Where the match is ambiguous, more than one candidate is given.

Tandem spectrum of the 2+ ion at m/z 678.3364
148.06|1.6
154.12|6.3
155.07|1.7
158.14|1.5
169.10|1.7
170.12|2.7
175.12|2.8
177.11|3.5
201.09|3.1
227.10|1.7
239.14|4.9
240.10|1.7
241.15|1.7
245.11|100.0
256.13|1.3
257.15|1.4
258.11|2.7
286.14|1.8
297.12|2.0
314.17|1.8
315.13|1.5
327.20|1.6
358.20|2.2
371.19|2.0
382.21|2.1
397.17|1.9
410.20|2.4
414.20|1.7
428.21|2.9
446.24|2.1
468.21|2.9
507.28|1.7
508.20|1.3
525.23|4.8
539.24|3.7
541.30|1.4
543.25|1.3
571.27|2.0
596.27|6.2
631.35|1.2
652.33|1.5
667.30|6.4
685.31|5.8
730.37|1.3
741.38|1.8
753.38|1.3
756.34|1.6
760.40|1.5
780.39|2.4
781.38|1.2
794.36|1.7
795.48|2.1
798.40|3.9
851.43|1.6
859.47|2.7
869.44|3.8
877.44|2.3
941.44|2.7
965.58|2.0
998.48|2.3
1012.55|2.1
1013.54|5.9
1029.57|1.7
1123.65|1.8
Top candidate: EQGLDAALAEIPE (99%)
Formula: C58H94N14O23
Cleavages seen: 9 of 12
Neutral mass: 1354.658 Da
Order not shown by the fragments: E1-Q2, D5-A7
Ions assigned:
245.11 y2
667.30 b7-H2O
596.27 b6-H2O
685.31 b7
525.23 b5-H2O
798.40 b8
869.44 b9
201.09 int AE
428.21 b4
258.11 b2
410.20 b4-H2O
780.39 b8-H2O
998.48 b10
358.20 y3
297.12 b3-H2O
371.19 int LDAA
314.17 int LAE
286.14 int GLD
240.10 b2-H2O
227.10 y2-H2O
414.20 int QGLD
327.20 int AALA
148.06 y1
851.43 b9-H2O
315.13 b3
781.38 b8-NH3

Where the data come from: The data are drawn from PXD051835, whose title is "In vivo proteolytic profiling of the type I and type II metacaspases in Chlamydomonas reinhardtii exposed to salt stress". Organism: Chlamydomonas reinhardtii. Experimental condition: material: cells; extract: N-terminal peptides enriched by strong cation exchange; mix: wild type (light label) and metacaspase mutant (heavy label). The protein sample was treated with trypsin for digestion. Data were collected with HCD fragmentation on Q Exactive HF.